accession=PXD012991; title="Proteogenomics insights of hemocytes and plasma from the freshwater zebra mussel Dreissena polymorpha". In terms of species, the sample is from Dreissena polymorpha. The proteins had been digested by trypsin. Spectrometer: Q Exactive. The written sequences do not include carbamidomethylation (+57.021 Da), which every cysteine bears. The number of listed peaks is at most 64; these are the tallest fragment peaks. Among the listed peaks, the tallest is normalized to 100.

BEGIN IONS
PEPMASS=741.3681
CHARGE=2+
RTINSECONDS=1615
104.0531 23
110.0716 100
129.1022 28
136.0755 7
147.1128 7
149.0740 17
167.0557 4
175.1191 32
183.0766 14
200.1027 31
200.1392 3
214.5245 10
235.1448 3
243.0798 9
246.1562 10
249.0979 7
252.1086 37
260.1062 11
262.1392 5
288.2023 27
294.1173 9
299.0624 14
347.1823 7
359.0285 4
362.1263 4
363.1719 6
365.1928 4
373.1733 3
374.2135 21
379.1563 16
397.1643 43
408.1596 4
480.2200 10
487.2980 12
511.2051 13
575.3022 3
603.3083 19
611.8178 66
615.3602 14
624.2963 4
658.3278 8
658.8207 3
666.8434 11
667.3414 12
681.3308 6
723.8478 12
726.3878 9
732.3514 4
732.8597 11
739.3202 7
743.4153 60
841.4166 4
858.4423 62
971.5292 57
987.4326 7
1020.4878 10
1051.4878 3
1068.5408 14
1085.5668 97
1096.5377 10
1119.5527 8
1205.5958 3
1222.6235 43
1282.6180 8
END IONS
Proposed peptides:
#1 MQHNLDQQIQAR 0.99
Modified residues: none
Chemical formula: C60H100N22O20S
Explained intensity: 76%
Marked peaks:
m/z 104.05: imm. M
m/z 110.07: imm. H
m/z 175.12: y1
m/z 200.10: int QA
m/z 243.08: b2-NH3
m/z 246.16: y2
m/z 252.11: int HN
m/z 260.11: b2
m/z 365.19: int HNL
m/z 374.21: y3
m/z 379.16: b3-H2O
m/z 397.16: b3
m/z 480.22: int HNLD
m/z 487.30: y4
m/z 511.21: b4
m/z 603.31: y10-NH3++
m/z 611.82: y10++
m/z 615.36: y5
m/z 624.30: b5
m/z 666.84: y11-H2O++
m/z 667.34: y11-NH3++
m/z 726.39: y6-NH3
m/z 732.86: p-NH3++
m/z 739.32: b6
m/z 743.42: y6
m/z 841.42: y7-NH3
m/z 858.44: y7
m/z 971.53: y8
m/z 1068.54: y9-NH3
m/z 1085.57: y9
m/z 1205.60: y10-NH3
m/z 1222.62: y10